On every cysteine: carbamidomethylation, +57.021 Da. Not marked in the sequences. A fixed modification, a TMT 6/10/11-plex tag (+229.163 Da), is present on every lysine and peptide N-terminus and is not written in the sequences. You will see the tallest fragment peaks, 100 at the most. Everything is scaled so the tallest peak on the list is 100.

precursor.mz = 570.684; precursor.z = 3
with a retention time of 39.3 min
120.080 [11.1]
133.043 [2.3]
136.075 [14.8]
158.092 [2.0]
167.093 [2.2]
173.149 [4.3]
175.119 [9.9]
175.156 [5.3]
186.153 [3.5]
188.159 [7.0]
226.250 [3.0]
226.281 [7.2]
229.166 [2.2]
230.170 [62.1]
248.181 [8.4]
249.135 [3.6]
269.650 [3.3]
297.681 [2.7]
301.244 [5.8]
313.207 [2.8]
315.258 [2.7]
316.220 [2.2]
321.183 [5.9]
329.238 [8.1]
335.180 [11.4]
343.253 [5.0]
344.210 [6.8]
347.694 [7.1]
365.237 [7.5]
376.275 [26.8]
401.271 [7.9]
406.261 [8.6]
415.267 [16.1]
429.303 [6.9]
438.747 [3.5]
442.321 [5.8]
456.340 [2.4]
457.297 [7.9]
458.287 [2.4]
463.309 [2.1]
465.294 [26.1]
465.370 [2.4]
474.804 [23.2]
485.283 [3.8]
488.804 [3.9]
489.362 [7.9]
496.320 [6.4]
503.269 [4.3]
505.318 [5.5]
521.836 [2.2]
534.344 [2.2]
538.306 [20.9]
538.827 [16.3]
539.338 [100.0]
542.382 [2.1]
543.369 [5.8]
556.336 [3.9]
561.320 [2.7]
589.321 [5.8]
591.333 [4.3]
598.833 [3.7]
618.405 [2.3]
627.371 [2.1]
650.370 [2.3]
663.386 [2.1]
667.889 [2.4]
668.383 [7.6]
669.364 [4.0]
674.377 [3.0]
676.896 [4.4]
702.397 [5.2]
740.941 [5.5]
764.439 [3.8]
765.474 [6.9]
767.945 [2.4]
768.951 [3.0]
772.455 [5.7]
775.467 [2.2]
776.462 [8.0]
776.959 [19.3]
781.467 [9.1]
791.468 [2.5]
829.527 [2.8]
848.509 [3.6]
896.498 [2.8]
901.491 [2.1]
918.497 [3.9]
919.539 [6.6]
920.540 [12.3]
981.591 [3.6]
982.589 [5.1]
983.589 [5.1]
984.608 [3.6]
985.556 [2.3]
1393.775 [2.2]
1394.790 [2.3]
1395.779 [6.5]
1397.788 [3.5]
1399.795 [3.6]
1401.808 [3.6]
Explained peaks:
- y1 +K, 376.28
- y2 +E, 505.32
- y3 +Y, 668.38
- y4 +I, 781.47
- y5 +D, 896.50
- y6²⁺ +K, 627.37
- b1 +N, 344.21
- b2 +L, 457.30
- b4²⁺ +KD, 465.29
- b5²⁺ +I, 521.84
- b7²⁺ +YE, 667.89
- y3-H2O, 650.37
- y4-NH3, 764.44
- a1, 316.22
- a2, 429.30
- immonium Y, 136.08
- whole tag, 230.17
Best candidate: NLKDIYEK (prob. 99%)
Formula: C70[13C]12H135N14[15N]3O21; Matched intensity: 26%; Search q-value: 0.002; Taxon: Homo sapiens; Neutral mass: 1709.030 Da; Residues the ladder does not order: none

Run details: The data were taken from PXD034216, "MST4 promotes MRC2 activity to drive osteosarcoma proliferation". Sample origin: Homo sapiens. Proteins were digested with trypsin. Run on Orbitrap Fusion, fragmented with HCD.